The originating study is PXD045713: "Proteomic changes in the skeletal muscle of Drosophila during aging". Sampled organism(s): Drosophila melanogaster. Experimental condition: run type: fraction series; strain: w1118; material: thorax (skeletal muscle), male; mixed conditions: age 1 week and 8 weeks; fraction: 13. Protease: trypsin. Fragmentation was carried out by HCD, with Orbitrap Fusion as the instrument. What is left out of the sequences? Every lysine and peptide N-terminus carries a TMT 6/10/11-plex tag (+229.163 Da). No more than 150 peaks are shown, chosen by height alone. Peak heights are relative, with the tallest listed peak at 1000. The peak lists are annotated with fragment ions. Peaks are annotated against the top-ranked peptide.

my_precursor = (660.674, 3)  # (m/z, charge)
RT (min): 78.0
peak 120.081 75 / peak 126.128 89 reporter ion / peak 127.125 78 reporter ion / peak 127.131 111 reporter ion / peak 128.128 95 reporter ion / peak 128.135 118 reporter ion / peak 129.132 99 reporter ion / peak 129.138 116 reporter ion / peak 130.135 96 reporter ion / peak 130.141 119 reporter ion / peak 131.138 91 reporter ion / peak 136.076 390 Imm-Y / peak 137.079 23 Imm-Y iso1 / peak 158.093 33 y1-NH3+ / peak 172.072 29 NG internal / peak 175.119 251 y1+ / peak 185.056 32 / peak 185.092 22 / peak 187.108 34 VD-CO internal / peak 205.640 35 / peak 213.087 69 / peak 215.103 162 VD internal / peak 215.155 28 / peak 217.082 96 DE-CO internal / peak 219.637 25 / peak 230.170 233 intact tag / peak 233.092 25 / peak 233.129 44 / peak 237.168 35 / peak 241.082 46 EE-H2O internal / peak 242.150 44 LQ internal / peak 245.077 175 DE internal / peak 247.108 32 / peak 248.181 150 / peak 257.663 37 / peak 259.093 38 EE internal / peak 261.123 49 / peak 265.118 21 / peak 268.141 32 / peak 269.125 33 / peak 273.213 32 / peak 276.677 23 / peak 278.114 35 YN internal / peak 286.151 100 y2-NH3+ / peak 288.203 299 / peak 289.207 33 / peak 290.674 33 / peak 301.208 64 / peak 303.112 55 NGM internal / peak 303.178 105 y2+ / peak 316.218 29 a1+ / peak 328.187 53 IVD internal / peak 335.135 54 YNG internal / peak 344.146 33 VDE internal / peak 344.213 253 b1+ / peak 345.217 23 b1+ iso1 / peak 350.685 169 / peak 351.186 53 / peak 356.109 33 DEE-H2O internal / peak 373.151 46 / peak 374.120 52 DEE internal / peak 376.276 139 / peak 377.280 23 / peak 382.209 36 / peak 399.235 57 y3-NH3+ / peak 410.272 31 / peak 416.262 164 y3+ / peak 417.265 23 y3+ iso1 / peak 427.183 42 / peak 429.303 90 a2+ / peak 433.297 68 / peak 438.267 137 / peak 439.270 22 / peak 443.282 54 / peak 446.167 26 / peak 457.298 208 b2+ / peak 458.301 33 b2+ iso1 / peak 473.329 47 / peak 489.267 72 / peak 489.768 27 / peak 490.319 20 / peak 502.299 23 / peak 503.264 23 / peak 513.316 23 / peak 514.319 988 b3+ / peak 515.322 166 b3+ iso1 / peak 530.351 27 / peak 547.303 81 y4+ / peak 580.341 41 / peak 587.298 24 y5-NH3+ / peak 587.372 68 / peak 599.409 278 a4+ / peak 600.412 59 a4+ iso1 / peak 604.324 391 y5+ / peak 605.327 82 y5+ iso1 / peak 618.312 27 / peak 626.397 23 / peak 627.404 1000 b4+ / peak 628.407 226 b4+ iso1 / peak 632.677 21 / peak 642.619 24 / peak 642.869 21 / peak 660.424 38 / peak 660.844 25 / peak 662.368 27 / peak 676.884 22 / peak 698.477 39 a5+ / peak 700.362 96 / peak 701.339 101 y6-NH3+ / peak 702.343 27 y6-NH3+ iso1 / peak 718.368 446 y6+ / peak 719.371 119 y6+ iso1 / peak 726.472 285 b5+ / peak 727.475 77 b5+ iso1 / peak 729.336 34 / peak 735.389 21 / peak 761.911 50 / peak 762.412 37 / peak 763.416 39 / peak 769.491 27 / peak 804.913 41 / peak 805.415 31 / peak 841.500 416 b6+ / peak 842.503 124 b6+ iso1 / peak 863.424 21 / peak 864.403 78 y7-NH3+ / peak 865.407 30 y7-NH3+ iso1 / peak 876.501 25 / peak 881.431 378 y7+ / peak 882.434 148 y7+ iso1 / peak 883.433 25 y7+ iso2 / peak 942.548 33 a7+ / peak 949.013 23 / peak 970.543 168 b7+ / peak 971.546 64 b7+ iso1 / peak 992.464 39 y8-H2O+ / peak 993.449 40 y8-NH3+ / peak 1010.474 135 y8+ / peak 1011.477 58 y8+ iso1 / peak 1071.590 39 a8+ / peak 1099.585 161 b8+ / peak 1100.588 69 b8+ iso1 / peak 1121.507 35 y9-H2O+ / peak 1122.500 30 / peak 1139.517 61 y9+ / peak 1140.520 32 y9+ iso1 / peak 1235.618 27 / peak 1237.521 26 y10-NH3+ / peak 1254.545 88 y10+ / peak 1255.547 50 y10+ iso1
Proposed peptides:
1. NIGIVDEEYNGMLQR	99%
Share of listed intensity explained: 77%; Neutral mass: 1979.000 Da